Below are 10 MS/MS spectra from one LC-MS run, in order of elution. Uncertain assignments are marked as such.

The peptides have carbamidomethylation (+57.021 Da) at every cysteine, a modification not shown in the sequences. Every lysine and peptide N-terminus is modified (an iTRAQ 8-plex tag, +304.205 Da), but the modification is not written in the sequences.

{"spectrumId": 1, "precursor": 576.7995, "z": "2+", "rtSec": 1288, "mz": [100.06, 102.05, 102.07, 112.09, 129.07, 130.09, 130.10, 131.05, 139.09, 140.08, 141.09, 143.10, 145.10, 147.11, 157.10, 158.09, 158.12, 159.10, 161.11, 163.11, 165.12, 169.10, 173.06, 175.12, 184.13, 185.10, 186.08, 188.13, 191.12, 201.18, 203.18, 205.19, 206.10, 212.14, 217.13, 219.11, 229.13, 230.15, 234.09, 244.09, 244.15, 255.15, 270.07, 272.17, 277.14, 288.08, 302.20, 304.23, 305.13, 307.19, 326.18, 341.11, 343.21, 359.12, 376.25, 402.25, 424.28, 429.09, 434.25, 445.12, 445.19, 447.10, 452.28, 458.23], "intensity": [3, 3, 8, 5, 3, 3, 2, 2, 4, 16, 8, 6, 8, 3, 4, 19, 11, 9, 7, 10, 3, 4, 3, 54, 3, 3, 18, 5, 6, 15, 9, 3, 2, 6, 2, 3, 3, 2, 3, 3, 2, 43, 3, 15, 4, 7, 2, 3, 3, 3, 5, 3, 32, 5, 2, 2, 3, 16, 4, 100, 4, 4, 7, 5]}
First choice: no confident match

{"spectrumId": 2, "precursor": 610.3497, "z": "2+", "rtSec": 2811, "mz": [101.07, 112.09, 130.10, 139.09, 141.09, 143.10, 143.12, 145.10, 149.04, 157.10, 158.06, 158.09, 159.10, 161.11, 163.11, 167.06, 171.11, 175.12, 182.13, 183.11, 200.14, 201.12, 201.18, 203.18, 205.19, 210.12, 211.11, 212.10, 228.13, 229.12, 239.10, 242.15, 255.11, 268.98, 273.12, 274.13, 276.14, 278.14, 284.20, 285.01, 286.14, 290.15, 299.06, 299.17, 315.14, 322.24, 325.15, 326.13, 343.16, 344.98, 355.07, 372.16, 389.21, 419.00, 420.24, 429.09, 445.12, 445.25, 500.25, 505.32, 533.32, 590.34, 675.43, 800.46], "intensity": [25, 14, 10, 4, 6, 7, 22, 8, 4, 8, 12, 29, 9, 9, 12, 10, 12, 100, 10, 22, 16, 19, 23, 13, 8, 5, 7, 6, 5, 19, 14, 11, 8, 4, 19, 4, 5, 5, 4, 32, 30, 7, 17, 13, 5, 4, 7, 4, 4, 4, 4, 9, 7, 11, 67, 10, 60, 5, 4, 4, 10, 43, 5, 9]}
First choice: DLGIQVDR
Confidence in the match: 0.99
Could also be: n/a
Elemental formula: C45[13C]7H90N15[15N]O17; Precursor mass error: -2.2 ppm; Matched intensity: 40%; Stretches of unproven order: I4-Q5
Annotation:
* 101.07 = immonium Q
* 112.09 = immonium R-NH3
* 158.09 = y1-NH3+
* 175.12 = y1+
* 273.12 = y2-NH3+
* 284.20 = internal-LGI
* 290.15 = y2+
* 299.17 = internal-GIQ
* 343.16 = internal-QVD
* 389.21 = y3+
* 420.24 = b1+
* 500.25 = y4-NH3+
* 505.32 = a2+
* 533.32 = b2+
* 590.34 = b3+
* 800.46 = y7+

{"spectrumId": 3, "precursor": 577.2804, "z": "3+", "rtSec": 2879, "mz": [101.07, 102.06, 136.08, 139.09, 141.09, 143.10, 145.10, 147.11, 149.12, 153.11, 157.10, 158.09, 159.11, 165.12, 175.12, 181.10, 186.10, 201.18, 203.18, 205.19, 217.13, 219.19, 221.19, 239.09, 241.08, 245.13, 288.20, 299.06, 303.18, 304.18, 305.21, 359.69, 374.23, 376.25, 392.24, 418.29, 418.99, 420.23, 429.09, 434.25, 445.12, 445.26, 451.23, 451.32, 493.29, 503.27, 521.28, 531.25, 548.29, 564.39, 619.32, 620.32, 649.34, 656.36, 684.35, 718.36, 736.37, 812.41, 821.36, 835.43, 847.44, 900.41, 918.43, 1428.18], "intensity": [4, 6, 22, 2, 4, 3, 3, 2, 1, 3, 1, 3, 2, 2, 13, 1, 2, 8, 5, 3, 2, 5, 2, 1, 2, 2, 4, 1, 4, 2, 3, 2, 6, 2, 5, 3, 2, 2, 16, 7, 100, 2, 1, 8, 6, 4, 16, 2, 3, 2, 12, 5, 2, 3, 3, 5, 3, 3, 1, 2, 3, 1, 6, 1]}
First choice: unassigned

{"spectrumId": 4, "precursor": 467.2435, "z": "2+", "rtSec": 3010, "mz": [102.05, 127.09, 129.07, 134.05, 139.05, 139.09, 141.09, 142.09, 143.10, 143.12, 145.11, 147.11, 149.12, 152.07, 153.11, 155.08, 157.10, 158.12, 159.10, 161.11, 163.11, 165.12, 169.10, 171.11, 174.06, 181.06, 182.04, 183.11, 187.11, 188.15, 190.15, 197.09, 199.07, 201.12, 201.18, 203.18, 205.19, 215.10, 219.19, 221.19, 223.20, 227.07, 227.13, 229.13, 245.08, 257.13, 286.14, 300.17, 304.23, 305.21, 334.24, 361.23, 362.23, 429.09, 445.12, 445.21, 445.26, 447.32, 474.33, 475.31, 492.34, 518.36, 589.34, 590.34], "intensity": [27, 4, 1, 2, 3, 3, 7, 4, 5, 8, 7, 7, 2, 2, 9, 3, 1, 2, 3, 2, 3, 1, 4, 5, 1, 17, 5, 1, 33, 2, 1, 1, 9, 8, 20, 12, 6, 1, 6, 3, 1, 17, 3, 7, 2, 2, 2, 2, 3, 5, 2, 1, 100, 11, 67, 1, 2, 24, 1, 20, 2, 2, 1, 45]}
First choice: not identified

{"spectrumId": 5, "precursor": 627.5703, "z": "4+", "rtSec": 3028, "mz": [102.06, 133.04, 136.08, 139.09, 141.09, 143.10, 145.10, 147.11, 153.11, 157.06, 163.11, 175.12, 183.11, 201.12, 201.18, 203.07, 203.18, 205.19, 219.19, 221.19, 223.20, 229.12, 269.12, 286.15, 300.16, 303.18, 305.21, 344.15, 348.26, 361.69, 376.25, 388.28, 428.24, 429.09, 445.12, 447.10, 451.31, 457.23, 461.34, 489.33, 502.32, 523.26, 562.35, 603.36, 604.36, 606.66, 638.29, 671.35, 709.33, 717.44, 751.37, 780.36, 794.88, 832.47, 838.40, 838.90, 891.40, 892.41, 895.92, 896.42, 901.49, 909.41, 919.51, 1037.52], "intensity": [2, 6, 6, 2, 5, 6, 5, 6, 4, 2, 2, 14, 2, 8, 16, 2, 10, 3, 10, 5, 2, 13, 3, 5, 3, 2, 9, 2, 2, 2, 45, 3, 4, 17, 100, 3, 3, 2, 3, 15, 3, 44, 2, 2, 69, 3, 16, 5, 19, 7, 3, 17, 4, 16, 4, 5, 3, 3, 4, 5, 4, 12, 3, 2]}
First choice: ALDLDSSCKEAADGYQR
Confidence in the match: 0.99
Could also be: n/a
Elemental formula: C91[13C]14H171N29[15N]2O37S; Precursor mass error: -2.5 ppm; Matched intensity: 62%; Stretches of unproven order: G14-Y15
Annotation:
* 102.06 = immonium E
* 133.04 = immonium C(cam)
* 136.08 = immonium Y
* 175.12 = y1+
* 201.12 = internal-LD-CO
* 203.07 = internal-DS
* 229.12 = internal-LD
* 286.15 = y2-NH3+
* 303.18 = y2+
* 305.21 = cleaved tag
* 344.15 = internal-DLD
* 348.26 = a1+
* 376.25 = b1+
* 457.23 = internal-LDLD
* 461.34 = a2+
* 489.33 = b2+
* 523.26 = y4+
* 562.35 = internal-KE
* 604.36 = b3+
* 638.29 = y5+
* 671.35 = y9++
* 709.33 = y6+
* 717.44 = b4+
* 751.37 = y10++
* 780.36 = y7+
* 794.88 = y11++
* 832.47 = b5+
* 838.40 = y12++
* 838.90 = y12++ M+1
* 891.40 = y8-H2O+
* 892.41 = y8-H2O+ M+1
* 895.92 = y13++
* 896.42 = y13++ M+1
* 901.49 = b6-H2O+
* 909.41 = y8+
* 919.51 = b6+

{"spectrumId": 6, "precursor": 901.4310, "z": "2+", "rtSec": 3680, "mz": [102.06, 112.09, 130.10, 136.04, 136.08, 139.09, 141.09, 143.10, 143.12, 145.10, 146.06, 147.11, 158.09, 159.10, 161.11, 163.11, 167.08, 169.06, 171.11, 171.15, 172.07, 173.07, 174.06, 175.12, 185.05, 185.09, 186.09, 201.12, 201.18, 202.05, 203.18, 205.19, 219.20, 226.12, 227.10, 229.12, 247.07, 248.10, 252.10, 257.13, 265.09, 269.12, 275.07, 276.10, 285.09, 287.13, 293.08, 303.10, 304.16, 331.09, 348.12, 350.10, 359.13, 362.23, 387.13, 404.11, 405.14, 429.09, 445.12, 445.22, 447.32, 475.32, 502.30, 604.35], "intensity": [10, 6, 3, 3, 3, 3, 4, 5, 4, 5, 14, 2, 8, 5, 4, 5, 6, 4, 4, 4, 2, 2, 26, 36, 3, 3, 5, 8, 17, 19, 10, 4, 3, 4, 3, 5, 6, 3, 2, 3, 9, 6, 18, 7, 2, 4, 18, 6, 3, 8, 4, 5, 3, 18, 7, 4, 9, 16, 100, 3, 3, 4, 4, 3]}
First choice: none found

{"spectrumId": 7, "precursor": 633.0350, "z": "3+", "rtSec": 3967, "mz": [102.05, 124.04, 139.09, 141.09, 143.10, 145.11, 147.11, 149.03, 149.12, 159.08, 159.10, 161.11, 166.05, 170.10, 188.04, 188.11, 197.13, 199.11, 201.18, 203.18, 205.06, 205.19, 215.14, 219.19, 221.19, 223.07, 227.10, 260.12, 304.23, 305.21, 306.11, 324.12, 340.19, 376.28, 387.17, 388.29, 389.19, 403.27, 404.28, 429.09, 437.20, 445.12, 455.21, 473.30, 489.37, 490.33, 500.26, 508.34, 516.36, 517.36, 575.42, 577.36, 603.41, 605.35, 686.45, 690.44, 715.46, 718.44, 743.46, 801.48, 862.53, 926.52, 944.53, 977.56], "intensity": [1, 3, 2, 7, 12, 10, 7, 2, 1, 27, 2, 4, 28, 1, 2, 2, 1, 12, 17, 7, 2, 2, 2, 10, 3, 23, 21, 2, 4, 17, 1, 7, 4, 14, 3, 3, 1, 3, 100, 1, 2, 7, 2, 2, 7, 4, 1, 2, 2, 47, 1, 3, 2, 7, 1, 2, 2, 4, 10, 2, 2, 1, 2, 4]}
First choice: unknown

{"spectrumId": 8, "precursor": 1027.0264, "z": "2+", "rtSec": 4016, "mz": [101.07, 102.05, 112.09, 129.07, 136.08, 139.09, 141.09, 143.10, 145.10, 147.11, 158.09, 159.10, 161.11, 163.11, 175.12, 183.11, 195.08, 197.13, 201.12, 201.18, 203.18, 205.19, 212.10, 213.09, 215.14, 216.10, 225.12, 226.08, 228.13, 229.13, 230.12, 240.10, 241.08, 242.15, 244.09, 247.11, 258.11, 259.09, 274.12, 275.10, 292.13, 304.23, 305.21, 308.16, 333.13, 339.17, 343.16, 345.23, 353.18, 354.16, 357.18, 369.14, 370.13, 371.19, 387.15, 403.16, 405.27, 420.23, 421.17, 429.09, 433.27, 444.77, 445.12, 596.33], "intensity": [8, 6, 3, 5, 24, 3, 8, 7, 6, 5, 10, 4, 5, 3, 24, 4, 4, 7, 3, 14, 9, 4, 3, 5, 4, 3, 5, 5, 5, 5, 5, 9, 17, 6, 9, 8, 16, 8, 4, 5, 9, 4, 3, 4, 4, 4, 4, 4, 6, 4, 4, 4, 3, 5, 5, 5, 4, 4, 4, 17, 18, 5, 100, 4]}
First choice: QYQEEIQELNEVAR
Confidence in the match: 0.90
Could also be: n/a
Elemental formula: C81[13C]7H141N24[15N]O31; Precursor mass error: -2.3 ppm; Matched intensity: 22%; Stretches of unproven order: Q3-E11, V12-A13
Annotation:
* 101.07 = immonium Q
* 102.05 = immonium E
* 112.09 = immonium R-NH3
* 136.08 = immonium Y
* 158.09 = y1-NH3+
* 175.12 = y1+
* 229.13 = y2-NH3+
* 305.21 = cleaved tag
* 345.23 = y3+
* 405.27 = a1+
* 433.27 = b1+
* 596.33 = b2+

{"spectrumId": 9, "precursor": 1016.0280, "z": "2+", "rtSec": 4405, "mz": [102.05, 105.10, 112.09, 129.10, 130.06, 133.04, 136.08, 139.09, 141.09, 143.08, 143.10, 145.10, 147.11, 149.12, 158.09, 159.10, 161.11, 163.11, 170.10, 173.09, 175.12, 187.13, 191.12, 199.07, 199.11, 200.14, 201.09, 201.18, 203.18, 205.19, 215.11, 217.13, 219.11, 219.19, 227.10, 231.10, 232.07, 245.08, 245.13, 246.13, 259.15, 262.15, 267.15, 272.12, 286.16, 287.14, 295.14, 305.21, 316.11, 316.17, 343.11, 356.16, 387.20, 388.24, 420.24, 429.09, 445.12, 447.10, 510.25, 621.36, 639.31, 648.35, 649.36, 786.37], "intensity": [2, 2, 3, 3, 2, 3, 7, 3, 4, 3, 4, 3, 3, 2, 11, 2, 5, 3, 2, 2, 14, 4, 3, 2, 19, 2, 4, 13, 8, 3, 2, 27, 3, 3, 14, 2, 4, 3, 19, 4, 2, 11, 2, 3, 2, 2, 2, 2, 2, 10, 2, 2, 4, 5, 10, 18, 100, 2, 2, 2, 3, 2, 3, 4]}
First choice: unknown

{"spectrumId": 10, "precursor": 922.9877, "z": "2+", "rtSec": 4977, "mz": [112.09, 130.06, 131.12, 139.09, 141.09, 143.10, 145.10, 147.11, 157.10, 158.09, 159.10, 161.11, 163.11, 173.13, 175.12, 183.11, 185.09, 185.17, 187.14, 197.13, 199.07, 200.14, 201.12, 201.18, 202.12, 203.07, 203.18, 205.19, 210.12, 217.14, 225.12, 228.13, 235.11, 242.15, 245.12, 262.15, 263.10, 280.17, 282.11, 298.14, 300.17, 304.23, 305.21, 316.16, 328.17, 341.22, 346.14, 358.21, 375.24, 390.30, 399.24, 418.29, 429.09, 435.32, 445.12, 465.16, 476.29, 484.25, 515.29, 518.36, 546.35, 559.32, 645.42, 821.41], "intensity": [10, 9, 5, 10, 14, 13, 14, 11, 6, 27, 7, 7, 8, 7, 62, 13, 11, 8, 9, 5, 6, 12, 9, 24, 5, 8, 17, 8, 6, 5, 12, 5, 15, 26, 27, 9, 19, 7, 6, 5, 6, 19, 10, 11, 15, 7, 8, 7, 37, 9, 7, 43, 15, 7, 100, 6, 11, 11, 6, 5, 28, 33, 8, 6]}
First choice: none found

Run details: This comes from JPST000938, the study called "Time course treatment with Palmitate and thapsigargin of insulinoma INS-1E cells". Sample source (organism): Rattus rattus. Sample conditions: material: INS-1E insulinoma cells; strain: INS-1E. Peptides were produced with trypsin as the protease. Precursors were fragmented using HCD; instrument: LTQ Orbitrap Velos.